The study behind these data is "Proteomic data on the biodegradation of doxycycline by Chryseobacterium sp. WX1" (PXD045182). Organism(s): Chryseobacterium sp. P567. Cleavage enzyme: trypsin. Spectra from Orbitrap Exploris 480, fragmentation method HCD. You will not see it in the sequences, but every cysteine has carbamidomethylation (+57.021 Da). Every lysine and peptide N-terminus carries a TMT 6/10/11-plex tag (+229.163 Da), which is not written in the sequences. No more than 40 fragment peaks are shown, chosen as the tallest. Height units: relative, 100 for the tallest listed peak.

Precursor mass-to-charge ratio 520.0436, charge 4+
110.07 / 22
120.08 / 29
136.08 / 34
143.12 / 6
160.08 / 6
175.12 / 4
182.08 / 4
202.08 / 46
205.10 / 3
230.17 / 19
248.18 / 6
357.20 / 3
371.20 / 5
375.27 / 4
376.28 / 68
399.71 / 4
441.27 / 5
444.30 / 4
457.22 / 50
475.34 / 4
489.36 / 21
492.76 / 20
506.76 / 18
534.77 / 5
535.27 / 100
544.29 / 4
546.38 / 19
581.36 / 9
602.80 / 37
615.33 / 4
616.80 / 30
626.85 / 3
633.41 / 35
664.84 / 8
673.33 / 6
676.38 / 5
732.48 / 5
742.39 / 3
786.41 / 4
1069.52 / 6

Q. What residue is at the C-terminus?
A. Lysine [K].

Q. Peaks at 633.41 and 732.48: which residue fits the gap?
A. The gap comes to 99.07. The residue that fits is valine (V), residue mass 99.07.

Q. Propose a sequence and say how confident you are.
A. TIHCGDVGYLVSGIK (confident, 99%)

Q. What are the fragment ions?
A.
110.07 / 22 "immonium H"
120.08 / 29 "unassigned"
136.08 / 34 "immonium Y"
143.12 / 6 "unassigned"
160.08 / 6 "unassigned"
175.12 / 4 "unassigned"
182.08 / 4 "unassigned"
202.08 / 46 "unassigned"
205.10 / 3 "unassigned"
230.17 / 19 "tag ion"
248.18 / 6 "unassigned"
357.20 / 3 "unassigned"
371.20 / 5 "b4++"
375.27 / 4 "unassigned"
376.28 / 68 "y1+"
399.71 / 4 "b5++"
441.27 / 5 "unassigned"
444.30 / 4 "b2+"
457.22 / 50 "b6++"
475.34 / 4 "unassigned"
489.36 / 21 "y2+"
492.76 / 20 "unassigned"
506.76 / 18 "b7++"
534.77 / 5 "unassigned"
535.27 / 100 "b8++"
544.29 / 4 "unassigned"
546.38 / 19 "y3+"
581.36 / 9 "b3+"
602.80 / 37 "unassigned"
615.33 / 4 "unassigned"
616.80 / 30 "b9++"
626.85 / 3 "unassigned"
633.41 / 35 "y4+"
664.84 / 8 "unassigned"
673.33 / 6 "unassigned"
676.38 / 5 "unassigned"
732.48 / 5 "y5+"
742.39 / 3 "unassigned"
786.41 / 4 "unassigned"
1069.52 / 6 "b8+"